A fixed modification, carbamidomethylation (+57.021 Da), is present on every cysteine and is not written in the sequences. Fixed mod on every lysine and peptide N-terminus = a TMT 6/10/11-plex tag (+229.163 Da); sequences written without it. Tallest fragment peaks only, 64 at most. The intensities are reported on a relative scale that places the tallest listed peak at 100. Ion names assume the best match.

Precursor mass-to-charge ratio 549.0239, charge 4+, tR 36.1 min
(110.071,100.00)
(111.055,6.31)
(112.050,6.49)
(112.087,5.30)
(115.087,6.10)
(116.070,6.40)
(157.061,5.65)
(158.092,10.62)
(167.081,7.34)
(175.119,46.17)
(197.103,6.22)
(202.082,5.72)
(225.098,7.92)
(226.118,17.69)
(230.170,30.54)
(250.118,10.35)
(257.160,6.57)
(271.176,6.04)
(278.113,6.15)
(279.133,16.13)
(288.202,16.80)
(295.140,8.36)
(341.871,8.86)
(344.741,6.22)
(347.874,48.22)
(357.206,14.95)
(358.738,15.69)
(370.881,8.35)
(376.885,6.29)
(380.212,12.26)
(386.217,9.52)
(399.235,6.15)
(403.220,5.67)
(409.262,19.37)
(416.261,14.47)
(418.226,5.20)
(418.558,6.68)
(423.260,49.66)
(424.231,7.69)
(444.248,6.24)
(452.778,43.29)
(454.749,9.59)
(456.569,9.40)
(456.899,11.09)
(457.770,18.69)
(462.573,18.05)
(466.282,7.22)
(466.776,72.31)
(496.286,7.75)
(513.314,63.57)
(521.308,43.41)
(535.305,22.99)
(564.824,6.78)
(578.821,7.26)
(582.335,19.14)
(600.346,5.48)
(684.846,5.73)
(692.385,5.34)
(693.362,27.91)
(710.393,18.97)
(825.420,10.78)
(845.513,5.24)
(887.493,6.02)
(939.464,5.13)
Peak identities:
* 175.12 = y1
* 288.20 = y2
* 416.26 = y3
* 513.31 = y4
* 257.16 = y4++
* 358.74 = b2++
* 845.51 = b3
* 423.26 = b3++
* 466.78 = b4++
* 535.31 = b5++
* 357.21 = b5+++
* 578.82 = b6++
* 386.22 = b6+++
* 424.23 = b7+++
* 693.36 = b8++
* 462.57 = b8+++
* 158.09 = y1-NH3
* 271.18 = y2-NH3
* 399.24 = y3-NH3
* 496.29 = y4-NH3
* 582.34 = y5-H3PO4
* 710.39 = y6-H3PO4
* 825.42 = y7-H3PO4
* 939.46 = y8-H3PO4
* 457.77 = b4-H2O++
* 684.85 = b8-NH3++
* 197.10 = int. SH-CO
* 202.08 = int. SN
* 225.10 = int. SH
* 226.12 = int. PQ
* 110.07 = H immonium
* 112.09 = R-NH3 immonium
* 230.17 = intact tag
Leading candidate: KEESHSNDQS[+79.9663]PQIR, confident
Molecular formula: C82[13C]8H148N25[15N]2O34P
Calculated monoisotopic mass: 2192.0629 Da
Error: +1.7 ppm
Explained intensity: 65%
Backbone bonds with an ion: 11 of 13
Source protein: Echinoderm microtubule-associated protein-like 4 (EML4, Q9HC35)
Measured neutral mass: 2192.066 Da

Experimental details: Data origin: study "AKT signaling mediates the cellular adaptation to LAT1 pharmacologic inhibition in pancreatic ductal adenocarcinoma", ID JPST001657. The sample material stems from Homo sapiens. The protease here was trypsin. MS/MS acquired on Q Exactive.